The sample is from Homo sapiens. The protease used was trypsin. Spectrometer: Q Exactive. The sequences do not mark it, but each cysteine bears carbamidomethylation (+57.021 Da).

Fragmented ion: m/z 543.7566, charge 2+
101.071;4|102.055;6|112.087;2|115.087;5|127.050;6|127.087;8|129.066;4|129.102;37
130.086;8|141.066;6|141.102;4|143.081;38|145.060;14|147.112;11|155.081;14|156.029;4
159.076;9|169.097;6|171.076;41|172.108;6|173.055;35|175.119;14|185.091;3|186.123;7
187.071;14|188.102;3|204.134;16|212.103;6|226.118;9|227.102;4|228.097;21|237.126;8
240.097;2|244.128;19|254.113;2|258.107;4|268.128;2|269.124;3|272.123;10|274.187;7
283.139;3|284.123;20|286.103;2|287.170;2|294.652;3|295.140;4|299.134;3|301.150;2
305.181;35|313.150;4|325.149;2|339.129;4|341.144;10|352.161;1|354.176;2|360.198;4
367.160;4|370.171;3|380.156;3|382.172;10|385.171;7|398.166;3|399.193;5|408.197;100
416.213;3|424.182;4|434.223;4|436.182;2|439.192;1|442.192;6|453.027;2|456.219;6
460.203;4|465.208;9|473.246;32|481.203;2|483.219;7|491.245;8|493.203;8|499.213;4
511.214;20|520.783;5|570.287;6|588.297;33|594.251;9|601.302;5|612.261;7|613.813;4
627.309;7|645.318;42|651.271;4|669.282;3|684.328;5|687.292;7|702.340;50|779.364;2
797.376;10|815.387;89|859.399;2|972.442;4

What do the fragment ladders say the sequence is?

In neutral form, the 2+ precursor at m/z 543.7566 has a mass of 1085.499 Da.

Stepping through the y ions from the C-terminus, beginning from water plus a proton (19.018):
y1 147.112: +128.094 = K
y2 204.134: +57.022 = G
y3 305.181: +101.047 = T
y4 434.223: +129.042 = E
y5 491.245: +57.022 = G
y6 588.297: +97.052 = P
y7 645.318: +57.021 = G
y8 702.340: +57.022 = G
y9 815.387: +113.047 = P(+15.99)
Whole peptide (MH+) minus the last y ion: 271.12 = a gap that could be D + R

The b ladder begins at 1.007 (a proton) and is read from the N-terminus:
b2 173.055: +172.048 = a gap that could be D + G
b3 272.123: +99.068 = V
b4 385.171: +113.048 = P(+15.99)
b5 442.192: +57.021 = G
b6 499.213: +57.021 = G

Result: [gap 172.048]VP[+15.9949]GGPGETGK, incomplete where a mass is shown.

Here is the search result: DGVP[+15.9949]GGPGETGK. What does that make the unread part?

172.048: DG, 172.048 by calculation
Calculated mass 1085.499 Da; observed 1085.499 Da.

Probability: 0.90
Annotation: 147.112 y1, 204.134 y2, 305.181 y3, 434.223 y4, 491.245 y5, 588.297 y6, 294.652 y6(2+), 645.318 y7, 702.340 y8, 815.387 y9, 408.197 y9(2+), 173.055 b2, 272.123 b3, 385.171 b4, 442.192 b5, 499.213 b6, 129.102 y1-H2O, 130.086 y1-NH3, 186.123 y2-H2O, 287.170 y3-H2O, 416.213 y4-H2O, 570.287 y6-H2O, 627.309 y7-H2O, 684.328 y8-H2O, 797.376 y9-H2O, 399.193 y9-H2O(2+), 254.113 b3-H2O, 367.160 b4-H2O, 424.182 b5-H2O, 481.203 b6-H2O, 145.060 a2, 244.128 a3, 127.087 internal GP-CO, 141.066 internal TG-H2O, 143.081 internal P[+15.9949]G-CO, 155.081 internal GP, 159.076 internal TG, 171.076 internal P[+15.9949]G, 187.071 internal GE, 212.103 internal GGP, 228.097 internal P[+15.9949]GG, 269.124 internal GGPG, 284.123 internal PGE, 325.149 internal P[+15.9949]GGP, 341.144 internal GPGE, 382.172 internal P[+15.9949]GGPG, 511.214 internal P[+15.9949]GGPGE, 102.055 imm E